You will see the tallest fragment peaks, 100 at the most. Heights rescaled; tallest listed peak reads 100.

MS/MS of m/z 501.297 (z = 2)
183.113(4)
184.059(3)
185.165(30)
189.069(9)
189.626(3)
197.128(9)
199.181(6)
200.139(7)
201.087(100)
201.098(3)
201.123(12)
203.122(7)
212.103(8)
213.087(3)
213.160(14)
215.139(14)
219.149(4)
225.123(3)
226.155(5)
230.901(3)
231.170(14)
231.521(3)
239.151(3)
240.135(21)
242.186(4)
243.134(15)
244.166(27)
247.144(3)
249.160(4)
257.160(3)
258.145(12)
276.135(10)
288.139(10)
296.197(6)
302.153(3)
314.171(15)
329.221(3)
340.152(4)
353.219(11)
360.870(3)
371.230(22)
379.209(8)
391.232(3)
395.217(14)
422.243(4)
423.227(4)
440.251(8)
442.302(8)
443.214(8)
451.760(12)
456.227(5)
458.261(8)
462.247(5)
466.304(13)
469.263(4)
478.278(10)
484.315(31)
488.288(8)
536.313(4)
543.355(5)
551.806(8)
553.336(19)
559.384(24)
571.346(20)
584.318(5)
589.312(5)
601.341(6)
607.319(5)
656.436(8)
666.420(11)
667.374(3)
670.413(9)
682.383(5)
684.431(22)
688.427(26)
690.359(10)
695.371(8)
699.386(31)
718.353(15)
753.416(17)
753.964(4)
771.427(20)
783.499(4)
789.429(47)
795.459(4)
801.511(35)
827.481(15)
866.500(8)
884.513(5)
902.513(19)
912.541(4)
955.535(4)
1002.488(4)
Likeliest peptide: AELEKLSLV 0.99
Modifications: none; Molecular formula: C45H80N10O15; Theoretical neutral mass: 1000.5805 Da; Intensity explained: 38%; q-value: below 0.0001; Protein: 4-hydroxy-tetrahydrodipicolinate synthase (dapA, Q8KC06); Organism: Chlorobaculum tepidum; Observed mass: 1000.579 Da
Assignments:
- b2+, 201.087
- y2-H2O+, 213.160
- y2+, 231.170
- b3+, 314.171
- internal KLS, 329.221
- internal LEK-H2O, 353.219
- internal LEK, 371.230
- internal KLSL, 442.302
- b4+, 443.214
- internal EKLS, 458.261
- internal LEKL, 484.315
- y5+, 559.384
- b6-NH3+, 667.374
- y6-H2O+, 670.413
- y6+, 688.427
- b7-H2O+, 753.416
- b7+, 771.427
- y7-H2O+, 783.499
- y7+, 801.511
- b8-H2O+, 866.500
- b8+, 884.513
- y8-H2O+, 912.541
Likely co-fragmented peptide: IGMVFQKPNPFPK, 3+, precursor 501.61. Ions: y2+ 244.166, b3+ 302.153, y3+ 391.232, y4+ 488.288, y6+ 699.386, y7+ 827.481, y8+ 955.535

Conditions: The sample material stems from Chlorobaculum tepidum TLS. Experimental condition: material: whole cell lysate; time: 40 hours post incubation. Proteins were cut into peptides with trypsin. Fragmentation by HCD.